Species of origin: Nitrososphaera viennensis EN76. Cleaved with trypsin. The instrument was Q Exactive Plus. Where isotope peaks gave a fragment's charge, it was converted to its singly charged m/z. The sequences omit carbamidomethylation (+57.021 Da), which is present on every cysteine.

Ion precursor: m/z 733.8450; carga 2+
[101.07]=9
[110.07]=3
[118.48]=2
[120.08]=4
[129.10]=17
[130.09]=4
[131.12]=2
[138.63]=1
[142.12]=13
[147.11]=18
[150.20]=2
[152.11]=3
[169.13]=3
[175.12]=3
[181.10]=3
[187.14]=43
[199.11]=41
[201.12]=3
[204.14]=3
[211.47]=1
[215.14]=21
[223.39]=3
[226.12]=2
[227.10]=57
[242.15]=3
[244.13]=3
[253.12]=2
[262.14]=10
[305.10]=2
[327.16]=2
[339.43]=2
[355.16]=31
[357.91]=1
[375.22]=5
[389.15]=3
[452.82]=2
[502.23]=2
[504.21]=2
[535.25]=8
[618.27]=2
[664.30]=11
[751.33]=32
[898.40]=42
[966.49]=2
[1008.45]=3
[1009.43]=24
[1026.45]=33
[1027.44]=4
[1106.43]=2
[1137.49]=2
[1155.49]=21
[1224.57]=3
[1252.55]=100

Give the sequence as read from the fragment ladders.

From precursor m/z 733.8450 and charge 2+, the neutral mass comes to 1465.675 Da.

For the y series, read from the C-terminus and start from water plus a proton (19.018):
y1 147.11: +128.09 = K
y2 262.14: +115.03 = D
y3 375.22: +113.08 = L/I
y4 535.25: +160.03 = C(+57.02)
y5 664.30: +129.05 = E
y6 751.33: +87.03 = S
y7 898.40: +147.07 = F
y8 1026.45: +128.05 = Q
y9 1155.49: +129.04 = E
y10 1252.55: +97.06 = P
MH+ exceeds the last y ion by 214.13, corresponding to a gap that fits L/I + T (order open)

That gives {214.13}PEQFSECLDK; these steps do not settle the rest. Leu and Ile weigh the same, so both are written L.

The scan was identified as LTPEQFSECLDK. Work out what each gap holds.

- LT: calculated 214.132, observed 214.13
The peptide's calculated mass is 1465.676 Da.

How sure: 0.99
Ions assigned: 147.11 = y1; 262.14 = y2; 375.22 = y3; 535.25 = y4; 664.30 = y5; 751.33 = y6; 898.40 = y7; 1026.45 = y8; 1155.49 = y9; 1252.55 = y10; 215.14 = b2; 129.10 = y1-H2O; 130.09 = y1-NH3; 244.13 = y2-H2O; 1008.45 = y8-H2O; 1009.43 = y8-NH3; 1137.49 = y9-H2O; 187.14 = a2; 181.10 = int. TP-H2O; 199.11 = int. TP; 227.10 = int. PE; 355.16 = int. PEQ; 389.15 = int. CLD; 502.23 = int. PEQF; 101.07 = Q immonium; 120.08 = F immonium